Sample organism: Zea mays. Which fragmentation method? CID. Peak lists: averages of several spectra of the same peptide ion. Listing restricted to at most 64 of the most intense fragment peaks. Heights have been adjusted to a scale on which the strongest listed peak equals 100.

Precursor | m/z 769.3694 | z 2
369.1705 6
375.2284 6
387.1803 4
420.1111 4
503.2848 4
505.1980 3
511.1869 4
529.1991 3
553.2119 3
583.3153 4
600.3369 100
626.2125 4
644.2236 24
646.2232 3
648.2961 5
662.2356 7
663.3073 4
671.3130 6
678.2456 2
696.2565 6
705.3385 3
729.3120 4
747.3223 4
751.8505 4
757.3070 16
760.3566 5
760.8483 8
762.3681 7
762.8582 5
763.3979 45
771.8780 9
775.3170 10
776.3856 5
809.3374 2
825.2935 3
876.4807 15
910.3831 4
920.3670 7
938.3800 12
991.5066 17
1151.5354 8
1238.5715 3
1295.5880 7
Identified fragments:
- y5, 600.3369
- y6, 763.3979
- b6-H2O, 644.2236
- y8, 991.5066
- b7-H2O, 757.3070
- y7, 876.4807
- b8, 938.3800
- b7, 775.3170
- y9, 1151.5354
- precursor-NH3++, 760.8483
- y11, 1295.5880
- b8-H2O, 920.3670
- b6, 662.2356
- y3, 375.2284
- b4-H2O, 369.1705
- y11++, 648.2961
- precursor-H2O++, 760.3566
- int(GSC[+57.0215]D), 420.1111
- y5-NH3, 583.3153
- a7, 747.3223
- y4, 503.2848
- a8, 910.3831
- b4, 387.1803
- b5-H2O, 529.1991
- y10, 1238.5715
Candidate: ELGSC[+57.0215]DLYPQSLR - secure, 99%
Calculated monoisotopic mass: 1536.7242 Da